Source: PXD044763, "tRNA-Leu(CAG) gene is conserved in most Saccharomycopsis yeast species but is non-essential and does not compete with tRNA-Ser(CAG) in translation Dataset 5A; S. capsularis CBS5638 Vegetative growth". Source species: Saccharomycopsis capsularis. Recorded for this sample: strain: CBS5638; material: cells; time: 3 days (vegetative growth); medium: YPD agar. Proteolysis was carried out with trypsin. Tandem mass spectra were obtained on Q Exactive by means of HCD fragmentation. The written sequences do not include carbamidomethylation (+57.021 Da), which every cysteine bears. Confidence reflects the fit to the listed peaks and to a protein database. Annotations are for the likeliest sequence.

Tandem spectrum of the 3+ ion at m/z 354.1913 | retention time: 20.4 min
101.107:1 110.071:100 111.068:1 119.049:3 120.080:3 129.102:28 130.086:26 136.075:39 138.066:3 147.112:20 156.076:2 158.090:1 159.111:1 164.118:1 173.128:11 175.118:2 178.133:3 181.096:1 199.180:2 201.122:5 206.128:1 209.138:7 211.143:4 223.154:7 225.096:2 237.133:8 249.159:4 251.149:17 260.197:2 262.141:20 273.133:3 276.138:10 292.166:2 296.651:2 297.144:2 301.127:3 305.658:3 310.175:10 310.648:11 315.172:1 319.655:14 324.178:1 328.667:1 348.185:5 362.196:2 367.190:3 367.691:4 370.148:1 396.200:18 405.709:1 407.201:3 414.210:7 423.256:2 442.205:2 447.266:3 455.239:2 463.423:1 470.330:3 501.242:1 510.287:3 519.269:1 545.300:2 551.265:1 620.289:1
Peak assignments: 147.112 is y1, 310.175 is y2, 423.256 is y3, 510.287 is y4, 324.178 is y5^2, 405.709 is y6^2, 251.149 is b2, 414.210 is b3, 551.265 is b4, 276.138 is b4^2, 319.655 is b5^2, 129.102 is y1-H2O, 130.086 is y1-NH3, 292.166 is y2-H2O, 315.172 is y5-H2O^2, 396.200 is b3-H2O, 620.289 is b5-H2O, 310.648 is b5-H2O^2, 367.190 is b6-H2O^2, 223.154 is a2, 348.185 is precursor-H2O^3, 173.128 is int. SL-CO, 201.122 is int. SL, 225.096 is int. HS, 273.133 is int. YH-CO, 301.127 is int. YH, 501.242 is int. LYHS, 101.107 is immonium K, 110.071 is immonium H, 136.075 is immonium Y
Top hit: HLYHSLYK
How sure: 99%
Could also be: none
PTMs: none | Precursor mass error: +1.8 ppm | Matched intensity: 77% | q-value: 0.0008 | From protein: Ribosomal protein L19 (DASC09_034210, A0AAV5QN92) | Precursor neutral mass: 1059.552 Da | Order not fixed by the main ion series: H1-L2